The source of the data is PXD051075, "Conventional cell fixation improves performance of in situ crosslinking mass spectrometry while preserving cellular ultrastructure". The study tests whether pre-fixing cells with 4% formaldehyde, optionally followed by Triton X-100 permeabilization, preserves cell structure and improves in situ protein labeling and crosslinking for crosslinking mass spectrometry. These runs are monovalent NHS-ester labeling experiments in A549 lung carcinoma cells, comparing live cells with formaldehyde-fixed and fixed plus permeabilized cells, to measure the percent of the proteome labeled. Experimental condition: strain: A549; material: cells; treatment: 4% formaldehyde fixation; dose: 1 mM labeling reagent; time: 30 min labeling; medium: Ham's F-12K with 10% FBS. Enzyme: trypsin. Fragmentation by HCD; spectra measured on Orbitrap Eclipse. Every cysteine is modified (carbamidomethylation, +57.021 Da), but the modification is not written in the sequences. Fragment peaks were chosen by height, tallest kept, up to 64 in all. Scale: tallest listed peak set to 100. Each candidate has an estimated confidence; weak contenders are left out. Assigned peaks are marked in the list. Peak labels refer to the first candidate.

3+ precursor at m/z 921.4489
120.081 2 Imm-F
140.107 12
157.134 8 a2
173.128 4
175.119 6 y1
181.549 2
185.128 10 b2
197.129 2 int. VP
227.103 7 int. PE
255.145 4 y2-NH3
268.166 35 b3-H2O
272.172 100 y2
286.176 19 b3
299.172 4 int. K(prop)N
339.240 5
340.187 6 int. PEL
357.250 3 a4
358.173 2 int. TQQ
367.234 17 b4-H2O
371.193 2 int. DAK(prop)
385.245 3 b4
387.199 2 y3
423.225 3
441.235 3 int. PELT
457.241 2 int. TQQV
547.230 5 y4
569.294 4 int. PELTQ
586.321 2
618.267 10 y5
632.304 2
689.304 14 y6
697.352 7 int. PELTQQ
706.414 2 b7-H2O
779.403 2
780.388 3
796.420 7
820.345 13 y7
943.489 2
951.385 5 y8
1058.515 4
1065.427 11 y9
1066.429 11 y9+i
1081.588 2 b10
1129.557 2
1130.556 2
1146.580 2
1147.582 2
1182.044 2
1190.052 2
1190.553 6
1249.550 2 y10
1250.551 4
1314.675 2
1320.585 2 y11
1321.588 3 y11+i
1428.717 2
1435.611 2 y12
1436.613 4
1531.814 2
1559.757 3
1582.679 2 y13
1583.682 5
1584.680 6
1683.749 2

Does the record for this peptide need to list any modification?
Yes, the peptide carries propionylation on K15.

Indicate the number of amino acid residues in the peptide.
Residue count: 24.

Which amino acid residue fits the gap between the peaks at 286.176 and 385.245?
That is a gap of 99.069, so it matches valine (V) (residue mass 99.068).

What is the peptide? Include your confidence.
  ALTVPELTQQVFDAK(prop)NMMAACDPR	0.90

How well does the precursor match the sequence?
m/z (calc) = 921.4485; error = +0.4 ppm.